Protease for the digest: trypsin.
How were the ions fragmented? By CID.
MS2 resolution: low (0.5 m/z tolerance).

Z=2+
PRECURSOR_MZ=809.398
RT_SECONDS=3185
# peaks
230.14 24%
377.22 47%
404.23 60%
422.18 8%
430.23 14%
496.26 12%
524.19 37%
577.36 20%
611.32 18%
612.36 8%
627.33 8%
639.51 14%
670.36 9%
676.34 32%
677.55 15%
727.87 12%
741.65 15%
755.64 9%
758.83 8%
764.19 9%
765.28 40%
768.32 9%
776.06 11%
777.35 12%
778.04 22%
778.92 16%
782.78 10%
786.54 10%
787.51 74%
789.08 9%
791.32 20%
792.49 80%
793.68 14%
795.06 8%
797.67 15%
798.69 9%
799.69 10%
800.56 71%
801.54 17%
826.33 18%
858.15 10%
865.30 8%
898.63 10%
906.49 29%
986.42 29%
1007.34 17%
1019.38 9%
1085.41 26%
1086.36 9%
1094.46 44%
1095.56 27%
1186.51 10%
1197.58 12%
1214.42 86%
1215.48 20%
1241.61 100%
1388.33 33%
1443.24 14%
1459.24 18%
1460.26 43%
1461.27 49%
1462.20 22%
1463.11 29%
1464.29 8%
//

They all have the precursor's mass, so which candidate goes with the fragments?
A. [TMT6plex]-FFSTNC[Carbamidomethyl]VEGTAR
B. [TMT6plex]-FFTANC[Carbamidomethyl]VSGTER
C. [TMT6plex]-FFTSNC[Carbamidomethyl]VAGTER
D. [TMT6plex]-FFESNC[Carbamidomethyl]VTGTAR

Option A: [TMT6plex]-FFSTNC[Carbamidomethyl]VEGTAR. Series b and y, matched ions: 14 for A, 6 for B, 10 for C and 8 for D.

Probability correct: 99%
Fragment matches: 377.22 is b1+, 404.23 is y4+, 496.26 is a2+, 524.19 is b2+, 611.32 is b3+, 612.36 is b3+ iso1, 792.49 is y7+, 793.68 is y7+ iso1, 800.56 is precursor-H2O++, 826.33 is b5+, 906.49 is y8+, 986.42 is b6+, 1007.34 is y9+, 1085.41 is b7+, 1086.36 is b7+ iso1, 1094.46 is y10+, 1095.56 is y10+ iso1, 1197.58 is b8-NH3+, 1214.42 is b8+, 1215.48 is b8+ iso1, 1241.61 is y11+